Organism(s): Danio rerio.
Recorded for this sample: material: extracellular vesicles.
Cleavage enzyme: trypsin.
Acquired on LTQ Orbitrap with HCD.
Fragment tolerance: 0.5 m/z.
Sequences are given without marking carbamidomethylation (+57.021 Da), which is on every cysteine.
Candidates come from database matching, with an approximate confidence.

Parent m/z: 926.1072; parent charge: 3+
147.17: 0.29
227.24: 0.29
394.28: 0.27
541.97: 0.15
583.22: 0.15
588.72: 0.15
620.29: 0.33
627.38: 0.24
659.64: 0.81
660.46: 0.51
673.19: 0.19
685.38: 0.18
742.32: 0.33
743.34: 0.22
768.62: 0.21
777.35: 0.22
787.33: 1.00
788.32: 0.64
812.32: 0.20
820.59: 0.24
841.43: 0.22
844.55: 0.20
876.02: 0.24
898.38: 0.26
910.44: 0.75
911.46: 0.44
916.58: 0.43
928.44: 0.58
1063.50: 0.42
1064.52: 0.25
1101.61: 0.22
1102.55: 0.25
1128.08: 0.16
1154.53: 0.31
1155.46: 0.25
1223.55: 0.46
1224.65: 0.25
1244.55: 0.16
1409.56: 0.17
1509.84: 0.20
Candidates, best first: {"AYHEQLSVPEITNACFEPANQMVK": 0.90}
Mods: only the fixed ones; Elemental formula: C121H186N32O39S2; Calculated monoisotopic mass: 2775.2996 Da; Precursor error: +0.0 ppm; Explained intensity: 59%; Backbone bonds with an ion: 8 of 23; Protein: Tubulin, alpha 4 like isoform X1 (tuba4l, A0AC58H0C5); Protein's organism: Danio rerio; Measured neutral mass: 2775.300 Da; Order taken from the database: A1-L6, S7-V8, P9-E10, I11-A14, P18-V23
Identified fragments: y1 147.17, y7 787.33, y7 2+ 394.28, y8 916.58, y9 1063.50, y10 1223.55, b6 742.32, b8 928.44, b10 1154.53, b14 2+ 777.35, y8-H2O 898.38, b8-H2O 910.44, b14-H2O 2+ 768.62, b7-NH3 or y14 2+ 812.32, y7 isotope 788.32, b8-H2O isotope 911.46, y9 isotope 1064.52, b10 isotope 1155.46, y10 isotope 1224.65